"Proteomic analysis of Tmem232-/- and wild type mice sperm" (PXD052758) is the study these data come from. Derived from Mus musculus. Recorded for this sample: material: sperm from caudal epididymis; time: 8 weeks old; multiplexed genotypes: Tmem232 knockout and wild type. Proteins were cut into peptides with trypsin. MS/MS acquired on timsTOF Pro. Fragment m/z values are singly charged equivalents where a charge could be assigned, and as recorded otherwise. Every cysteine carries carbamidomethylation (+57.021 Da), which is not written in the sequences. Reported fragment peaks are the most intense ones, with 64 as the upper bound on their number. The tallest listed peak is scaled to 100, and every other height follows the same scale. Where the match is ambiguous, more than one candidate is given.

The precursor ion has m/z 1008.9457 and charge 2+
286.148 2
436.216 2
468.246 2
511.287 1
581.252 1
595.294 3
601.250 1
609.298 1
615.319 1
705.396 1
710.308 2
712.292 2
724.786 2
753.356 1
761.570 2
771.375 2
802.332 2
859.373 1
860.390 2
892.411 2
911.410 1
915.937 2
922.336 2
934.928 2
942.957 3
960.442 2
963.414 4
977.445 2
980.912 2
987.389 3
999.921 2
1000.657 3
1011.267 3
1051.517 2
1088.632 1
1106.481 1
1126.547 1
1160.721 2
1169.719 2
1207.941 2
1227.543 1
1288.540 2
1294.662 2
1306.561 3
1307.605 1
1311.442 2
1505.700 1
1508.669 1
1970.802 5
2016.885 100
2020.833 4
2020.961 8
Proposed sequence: SPDPDPTGQNALDDSAASMK
Confidence in the match: low
Observed mass: 2015.877 Da
Peak identities: 436.216 [y(4)] | 710.308 [b(7)] | 753.356 [y(15)^2] | 1307.605 [y(13)] | 1505.700 [y(15)]